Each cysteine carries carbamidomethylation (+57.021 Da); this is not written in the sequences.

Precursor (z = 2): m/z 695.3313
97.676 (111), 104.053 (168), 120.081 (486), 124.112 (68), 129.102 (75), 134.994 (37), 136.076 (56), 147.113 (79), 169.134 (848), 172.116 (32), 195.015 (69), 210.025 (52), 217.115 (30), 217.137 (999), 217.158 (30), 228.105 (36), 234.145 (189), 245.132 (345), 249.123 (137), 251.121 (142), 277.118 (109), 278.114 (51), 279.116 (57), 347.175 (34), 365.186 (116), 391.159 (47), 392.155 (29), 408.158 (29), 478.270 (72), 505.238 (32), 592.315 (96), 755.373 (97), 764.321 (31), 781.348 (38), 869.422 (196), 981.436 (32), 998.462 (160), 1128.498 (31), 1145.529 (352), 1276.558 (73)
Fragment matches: 147.113 = y1+, 234.145 = y2+, 365.186 = y3+, 478.270 = y4+, 592.315 = y5+, 755.373 = y6+, 869.422 = y7+, 998.462 = y8+, 1145.529 = y9+, 245.132 = b2+, 129.102 = y1-H2O+, 217.115 = y2-NH3+, 347.175 = y3-H2O+, 981.436 = y8-NH3+, 1128.498 = y9-NH3+, 217.137 = a2+, 249.123 = int. FE-CO, 251.121 = int. MF-CO, 277.118 = int. FE, 278.114 = int. NY, 279.116 = int. MF, 391.159 = int. FEN, 392.155 = int. NYN, 408.158 = int. MFE, 505.238 = int. NYNL, 104.053 = immonium M, 120.081 = immonium F, 136.076 = immonium Y
Hits:
1. IMFENYNLMSK (99%)
PTMs: none
Molecular formula: C62H96N14O18S2
Intensity explained: 75%
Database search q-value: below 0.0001
Protein: Ribosomal protein S9 (LtaPh_2314400, A0A640KID9)
Neutral mass: 1388.648 Da

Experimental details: Organisms in this study: Leishmania tarentolae and Trypanosoma cruzi cruzi. Digestion was done with trypsin. Mass spectrometer Q Exactive, fragmentation HCD.